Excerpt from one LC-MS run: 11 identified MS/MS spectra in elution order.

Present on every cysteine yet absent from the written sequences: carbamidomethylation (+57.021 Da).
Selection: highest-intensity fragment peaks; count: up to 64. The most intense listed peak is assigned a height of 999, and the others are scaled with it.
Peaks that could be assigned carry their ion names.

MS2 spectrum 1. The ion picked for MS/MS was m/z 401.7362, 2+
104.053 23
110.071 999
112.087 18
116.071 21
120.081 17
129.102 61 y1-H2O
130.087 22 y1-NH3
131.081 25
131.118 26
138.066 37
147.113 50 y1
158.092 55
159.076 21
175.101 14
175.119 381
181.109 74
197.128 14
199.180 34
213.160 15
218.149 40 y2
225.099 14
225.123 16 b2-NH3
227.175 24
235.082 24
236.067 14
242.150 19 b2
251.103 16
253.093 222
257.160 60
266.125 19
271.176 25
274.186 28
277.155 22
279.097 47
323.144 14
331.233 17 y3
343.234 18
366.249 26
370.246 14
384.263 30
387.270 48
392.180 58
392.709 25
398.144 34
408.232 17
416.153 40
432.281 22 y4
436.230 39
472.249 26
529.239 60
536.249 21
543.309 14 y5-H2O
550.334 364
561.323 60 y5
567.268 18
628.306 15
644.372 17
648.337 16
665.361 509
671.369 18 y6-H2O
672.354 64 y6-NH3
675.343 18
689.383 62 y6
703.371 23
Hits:
* IQETLAK (probable, 90%)
Cleavages seen: 6 of 6; Order taken from the database: none

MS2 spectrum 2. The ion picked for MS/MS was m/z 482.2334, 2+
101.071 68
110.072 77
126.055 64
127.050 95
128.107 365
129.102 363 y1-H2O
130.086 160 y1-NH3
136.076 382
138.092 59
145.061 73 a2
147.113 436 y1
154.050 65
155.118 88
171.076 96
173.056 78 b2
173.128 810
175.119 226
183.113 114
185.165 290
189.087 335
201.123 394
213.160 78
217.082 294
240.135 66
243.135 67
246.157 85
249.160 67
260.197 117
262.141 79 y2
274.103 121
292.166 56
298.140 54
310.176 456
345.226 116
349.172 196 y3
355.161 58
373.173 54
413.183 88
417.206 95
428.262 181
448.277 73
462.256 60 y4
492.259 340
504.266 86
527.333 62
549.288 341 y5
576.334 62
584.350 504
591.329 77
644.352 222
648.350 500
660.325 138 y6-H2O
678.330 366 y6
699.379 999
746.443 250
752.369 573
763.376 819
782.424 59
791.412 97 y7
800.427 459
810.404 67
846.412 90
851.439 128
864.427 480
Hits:
* GDIESISDK (probable, 90%)
Cleavages seen: 7 of 8; Order taken from the database: G1-D2

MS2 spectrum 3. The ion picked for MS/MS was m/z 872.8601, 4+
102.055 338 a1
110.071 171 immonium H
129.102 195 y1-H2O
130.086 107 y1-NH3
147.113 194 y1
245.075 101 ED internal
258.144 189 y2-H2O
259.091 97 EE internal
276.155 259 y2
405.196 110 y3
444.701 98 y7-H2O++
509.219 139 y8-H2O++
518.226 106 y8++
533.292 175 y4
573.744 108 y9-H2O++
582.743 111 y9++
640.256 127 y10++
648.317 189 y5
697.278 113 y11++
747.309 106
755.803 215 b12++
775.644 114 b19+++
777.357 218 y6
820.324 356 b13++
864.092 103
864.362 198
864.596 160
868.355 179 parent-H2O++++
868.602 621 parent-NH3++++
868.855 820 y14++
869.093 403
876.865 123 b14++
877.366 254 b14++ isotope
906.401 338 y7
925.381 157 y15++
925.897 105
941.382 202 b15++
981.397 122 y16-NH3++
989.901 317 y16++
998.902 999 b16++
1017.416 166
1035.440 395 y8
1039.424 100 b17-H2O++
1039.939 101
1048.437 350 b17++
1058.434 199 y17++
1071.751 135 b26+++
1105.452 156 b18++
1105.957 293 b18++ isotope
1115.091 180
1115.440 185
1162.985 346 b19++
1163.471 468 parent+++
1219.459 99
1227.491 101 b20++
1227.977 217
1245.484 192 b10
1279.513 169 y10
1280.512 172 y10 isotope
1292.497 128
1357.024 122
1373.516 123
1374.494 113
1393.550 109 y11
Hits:
* EAEREEENEEQHELEDVNDEEEEDKEEK (secure, 99%)
Cleavages seen: 18 of 27; Order taken from the database: E1-E10

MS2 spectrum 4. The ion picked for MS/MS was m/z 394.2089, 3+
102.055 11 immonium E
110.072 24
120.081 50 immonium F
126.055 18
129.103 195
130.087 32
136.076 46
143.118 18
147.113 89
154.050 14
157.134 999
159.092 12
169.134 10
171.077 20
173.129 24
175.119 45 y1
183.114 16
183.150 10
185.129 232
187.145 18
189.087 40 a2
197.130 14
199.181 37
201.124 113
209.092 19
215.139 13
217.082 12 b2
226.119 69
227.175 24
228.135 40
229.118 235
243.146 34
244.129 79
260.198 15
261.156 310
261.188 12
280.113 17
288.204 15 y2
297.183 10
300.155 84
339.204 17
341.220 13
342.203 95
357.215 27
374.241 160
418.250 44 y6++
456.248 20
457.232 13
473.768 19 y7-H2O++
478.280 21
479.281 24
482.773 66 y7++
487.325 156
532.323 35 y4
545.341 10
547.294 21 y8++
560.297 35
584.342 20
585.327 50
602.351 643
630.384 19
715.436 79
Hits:
* SEEFRPFIR (probable, 90%)
Cleavages seen: 6 of 8; Order taken from the database: F4-R5, P6-F7

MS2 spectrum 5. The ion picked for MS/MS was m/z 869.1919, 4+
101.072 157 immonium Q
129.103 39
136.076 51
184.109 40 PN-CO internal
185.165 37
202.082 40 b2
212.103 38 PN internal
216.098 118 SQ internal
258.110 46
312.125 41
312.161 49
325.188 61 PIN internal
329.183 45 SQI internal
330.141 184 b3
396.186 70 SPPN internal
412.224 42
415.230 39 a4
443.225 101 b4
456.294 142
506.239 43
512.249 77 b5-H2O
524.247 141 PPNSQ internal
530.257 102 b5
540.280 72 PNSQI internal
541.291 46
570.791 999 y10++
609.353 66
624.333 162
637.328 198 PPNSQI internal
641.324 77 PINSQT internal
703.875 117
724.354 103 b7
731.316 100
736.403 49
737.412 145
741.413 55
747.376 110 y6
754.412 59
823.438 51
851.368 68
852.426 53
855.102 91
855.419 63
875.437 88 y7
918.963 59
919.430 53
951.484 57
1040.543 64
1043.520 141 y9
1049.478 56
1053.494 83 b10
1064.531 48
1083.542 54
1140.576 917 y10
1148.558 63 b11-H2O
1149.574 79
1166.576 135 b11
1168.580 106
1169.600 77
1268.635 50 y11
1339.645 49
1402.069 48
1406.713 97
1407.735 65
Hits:
* NSQISPPNSQIPINSQTLSQAQPPAQSQTQQR (probable, 90%)
Cleavages seen: 12 of 31; Order taken from the database: N1-S2, N8-Q10, P12-A21, P24-A25, S27-R32

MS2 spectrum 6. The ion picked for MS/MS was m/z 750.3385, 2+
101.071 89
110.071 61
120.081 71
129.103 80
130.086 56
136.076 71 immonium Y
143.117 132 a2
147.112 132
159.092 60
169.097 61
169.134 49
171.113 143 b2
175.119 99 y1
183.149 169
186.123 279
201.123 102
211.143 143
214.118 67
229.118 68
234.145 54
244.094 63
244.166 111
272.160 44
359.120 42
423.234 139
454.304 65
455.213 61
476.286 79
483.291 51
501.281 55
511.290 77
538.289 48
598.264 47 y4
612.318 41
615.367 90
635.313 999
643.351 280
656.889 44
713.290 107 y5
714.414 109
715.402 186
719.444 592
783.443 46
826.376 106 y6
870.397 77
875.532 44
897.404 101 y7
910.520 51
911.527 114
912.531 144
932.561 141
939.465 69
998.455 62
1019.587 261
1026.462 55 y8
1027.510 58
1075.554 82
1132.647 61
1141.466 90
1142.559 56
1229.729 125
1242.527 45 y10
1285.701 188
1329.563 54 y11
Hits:
* GLSTDEAIDEYMR (probable, 90%)
Cleavages seen: 8 of 12; Order taken from the database: G1-L2, T4-D5, E10-M12

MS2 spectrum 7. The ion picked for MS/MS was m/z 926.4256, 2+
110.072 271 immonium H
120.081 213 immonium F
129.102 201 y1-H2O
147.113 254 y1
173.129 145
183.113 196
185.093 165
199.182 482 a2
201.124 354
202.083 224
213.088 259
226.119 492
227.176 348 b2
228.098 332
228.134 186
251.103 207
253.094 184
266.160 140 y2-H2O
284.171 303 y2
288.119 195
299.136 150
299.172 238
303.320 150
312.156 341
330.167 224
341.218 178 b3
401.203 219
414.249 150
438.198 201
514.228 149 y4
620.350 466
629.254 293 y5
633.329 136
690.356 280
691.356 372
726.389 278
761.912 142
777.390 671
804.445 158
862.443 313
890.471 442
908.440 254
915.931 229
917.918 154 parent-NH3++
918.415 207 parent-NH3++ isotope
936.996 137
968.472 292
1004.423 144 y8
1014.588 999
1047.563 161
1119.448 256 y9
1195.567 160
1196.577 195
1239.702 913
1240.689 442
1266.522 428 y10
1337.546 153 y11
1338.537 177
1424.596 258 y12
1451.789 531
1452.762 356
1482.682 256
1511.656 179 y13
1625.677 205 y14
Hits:
* ILNSSAFDEFVDDDHK (secure, 99%)
Cleavages seen: 11 of 15; Order taken from the database: E9-V11
Probable second peptide in the scan: LSEAPDPQPLLQSSLEK, 2+, precursor 926.49. Ions: b2 201.124, b3 330.167, b4 401.203, y7 804.445, y9 1014.588, y11 1239.702

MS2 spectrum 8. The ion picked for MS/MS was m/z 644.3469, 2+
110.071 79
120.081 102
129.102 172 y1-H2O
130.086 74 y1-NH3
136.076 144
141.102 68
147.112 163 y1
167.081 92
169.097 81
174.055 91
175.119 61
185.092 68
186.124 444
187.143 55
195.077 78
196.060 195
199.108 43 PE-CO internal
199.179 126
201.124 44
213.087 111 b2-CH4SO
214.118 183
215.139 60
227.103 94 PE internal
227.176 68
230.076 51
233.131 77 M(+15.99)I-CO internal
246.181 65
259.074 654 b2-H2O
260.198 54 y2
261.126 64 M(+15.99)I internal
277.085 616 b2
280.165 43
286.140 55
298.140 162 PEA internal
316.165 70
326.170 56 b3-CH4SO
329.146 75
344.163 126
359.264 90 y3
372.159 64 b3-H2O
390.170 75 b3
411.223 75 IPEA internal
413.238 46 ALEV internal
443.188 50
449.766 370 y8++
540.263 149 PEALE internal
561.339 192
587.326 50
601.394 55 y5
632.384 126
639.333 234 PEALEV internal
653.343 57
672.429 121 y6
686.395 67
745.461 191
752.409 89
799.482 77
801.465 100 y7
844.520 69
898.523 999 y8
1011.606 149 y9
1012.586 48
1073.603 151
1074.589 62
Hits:
* EM(+15.99)IPEALEVLK (secure, 99%)
Cleavages seen: 8 of 10; Order taken from the database: E1-M2, L7-E8

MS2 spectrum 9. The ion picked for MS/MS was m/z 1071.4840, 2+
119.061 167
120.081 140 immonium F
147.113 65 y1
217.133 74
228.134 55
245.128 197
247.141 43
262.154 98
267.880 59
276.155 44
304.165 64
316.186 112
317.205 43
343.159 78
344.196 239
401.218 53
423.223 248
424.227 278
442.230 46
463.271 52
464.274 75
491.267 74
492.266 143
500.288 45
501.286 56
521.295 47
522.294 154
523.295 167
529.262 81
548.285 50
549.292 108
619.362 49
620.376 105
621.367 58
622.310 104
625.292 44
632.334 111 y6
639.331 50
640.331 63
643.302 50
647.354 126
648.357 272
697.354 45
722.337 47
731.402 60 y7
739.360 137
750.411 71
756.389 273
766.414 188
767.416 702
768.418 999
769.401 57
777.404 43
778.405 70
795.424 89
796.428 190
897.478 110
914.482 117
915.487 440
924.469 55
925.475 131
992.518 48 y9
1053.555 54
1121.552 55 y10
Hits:
* ASNEFDDELENFVGNSNLK (probable, 90%)
Cleavages seen: 5 of 18; Order taken from the database: A1-L9, N11-F12, G14-L18

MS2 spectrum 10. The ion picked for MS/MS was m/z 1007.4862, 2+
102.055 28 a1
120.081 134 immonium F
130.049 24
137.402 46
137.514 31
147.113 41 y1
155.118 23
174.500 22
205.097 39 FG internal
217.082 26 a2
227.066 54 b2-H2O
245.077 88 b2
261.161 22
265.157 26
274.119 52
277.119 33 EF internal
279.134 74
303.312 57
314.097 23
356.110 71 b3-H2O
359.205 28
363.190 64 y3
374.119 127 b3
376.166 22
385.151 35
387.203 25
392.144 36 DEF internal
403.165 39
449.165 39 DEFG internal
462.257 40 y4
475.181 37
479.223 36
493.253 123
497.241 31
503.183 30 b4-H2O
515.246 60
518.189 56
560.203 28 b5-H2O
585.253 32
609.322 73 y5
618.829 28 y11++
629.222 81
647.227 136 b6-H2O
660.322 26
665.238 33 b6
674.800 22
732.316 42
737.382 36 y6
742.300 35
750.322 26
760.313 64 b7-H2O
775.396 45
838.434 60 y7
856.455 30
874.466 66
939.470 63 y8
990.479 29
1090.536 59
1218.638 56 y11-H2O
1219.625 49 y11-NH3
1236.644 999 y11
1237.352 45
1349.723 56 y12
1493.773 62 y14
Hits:
* EDEFGSIPSLTTQFVTDK (secure, 99%)
Cleavages seen: 12 of 17; Order taken from the database: E1-D2, G5-S6, P8-L10, T16-D17

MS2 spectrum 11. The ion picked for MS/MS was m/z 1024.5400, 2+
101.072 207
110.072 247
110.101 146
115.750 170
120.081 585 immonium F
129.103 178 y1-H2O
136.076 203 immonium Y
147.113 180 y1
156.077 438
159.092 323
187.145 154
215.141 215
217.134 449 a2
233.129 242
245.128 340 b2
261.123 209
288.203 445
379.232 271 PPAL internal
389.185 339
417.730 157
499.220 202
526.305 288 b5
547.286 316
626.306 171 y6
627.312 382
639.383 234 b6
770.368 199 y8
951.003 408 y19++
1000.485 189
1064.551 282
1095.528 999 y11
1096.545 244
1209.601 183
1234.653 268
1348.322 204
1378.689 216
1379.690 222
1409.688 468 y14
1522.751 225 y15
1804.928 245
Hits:
* FPPALISNLPDIGSATYGSK (probable, 90%)
Cleavages seen: 8 of 19; Order taken from the database: P3-L5, S7-L9, P10-I12, G13-S14, A15-S19

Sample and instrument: The protease here was trypsin. Fragmented by HCD.